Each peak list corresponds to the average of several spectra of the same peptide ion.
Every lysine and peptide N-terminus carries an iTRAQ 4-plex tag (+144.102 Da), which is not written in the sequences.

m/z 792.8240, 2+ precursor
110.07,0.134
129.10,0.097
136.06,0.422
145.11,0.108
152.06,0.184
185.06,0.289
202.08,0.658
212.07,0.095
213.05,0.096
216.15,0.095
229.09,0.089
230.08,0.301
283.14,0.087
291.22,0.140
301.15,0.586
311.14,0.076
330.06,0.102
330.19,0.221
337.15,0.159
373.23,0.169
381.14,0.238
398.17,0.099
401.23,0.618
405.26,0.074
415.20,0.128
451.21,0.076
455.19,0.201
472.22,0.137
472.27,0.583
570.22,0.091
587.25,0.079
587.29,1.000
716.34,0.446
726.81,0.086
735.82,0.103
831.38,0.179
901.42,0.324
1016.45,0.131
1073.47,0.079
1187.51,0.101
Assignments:
145.11	whole tag
202.08	y(2)-H3PO4+
216.15	b(1)+
301.15	y(3)-H3PO4+
330.19	b(2)+
373.23	a(3)+
401.23	b(3)+
415.20	y(4)-H3PO4+
472.22	y(5)-H3PO4+
472.27	b(4)+
587.29	b(5)+
716.34	b(6)+
901.42	b(8)+
Top candidate: ANAADENANGNVS[Phospho]N (prob. 0.99)
Modifications: phosphorylation on S13
Chemical formula: C55[13C]3H94N20[15N]O29P
Monoisotopic mass: 1583.6335 Da
Explained intensity: 57%
Cleavages seen: 7 of 13
Order taken from the database: N7-A8, N9-N14

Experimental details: The specimen is from Plasmodium falciparum. Fragmentation method: HCD.